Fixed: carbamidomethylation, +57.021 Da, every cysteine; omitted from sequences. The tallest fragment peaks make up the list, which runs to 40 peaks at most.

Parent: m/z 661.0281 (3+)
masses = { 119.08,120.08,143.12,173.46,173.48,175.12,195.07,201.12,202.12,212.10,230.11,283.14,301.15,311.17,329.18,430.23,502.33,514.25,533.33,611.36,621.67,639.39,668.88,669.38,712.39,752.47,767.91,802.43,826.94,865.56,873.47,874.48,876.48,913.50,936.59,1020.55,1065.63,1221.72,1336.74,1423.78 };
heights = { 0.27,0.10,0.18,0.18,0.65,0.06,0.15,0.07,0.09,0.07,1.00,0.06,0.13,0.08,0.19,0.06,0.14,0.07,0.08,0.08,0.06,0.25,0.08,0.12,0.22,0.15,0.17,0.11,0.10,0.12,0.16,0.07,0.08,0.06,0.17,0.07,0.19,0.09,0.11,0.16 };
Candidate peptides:
#1 TQVTQSN[+0.9840]GVEALIHTILR (confidence 99%)
Chemical formula: C85H145N25O29
Precursor mass error: -0.8 ppm
Explained intensity: 63%
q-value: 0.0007
Precursor neutral mass: 1980.062 Da
Order not shown by the fragments: T1-Q2, G8-V9, T15-L17
Marked peaks: y1 +R (175.12), y4 +TIL (502.33), y5 +H (639.39), y6 +I (752.47), y7 +L (865.56), y8 +A (936.59), y9 +E (1065.63), y9^2 (533.33), y11 +GV (1221.72), y11^2 (611.36), y12 +N[+0.9840] (1336.74), y12^2 (668.88), y13 +S (1423.78), y13^2 (712.39), y15^2 +TQ (826.94), y16^2 +V (876.48), b2 +TQ (230.11), b3 +V (329.18), b4 +T (430.23), y14-NH3^2 (767.91), b2-H2O (212.10), b3-H2O (311.17), a2 (202.12), int(VT) (201.12), y12^2 13C (669.38)

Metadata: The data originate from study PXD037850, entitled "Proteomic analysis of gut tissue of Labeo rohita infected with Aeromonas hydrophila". Sample source (organism): Labeo rohita. The enzyme used for digestion was trypsin. Mass spectrometer Orbitrap Fusion, fragmentation HCD.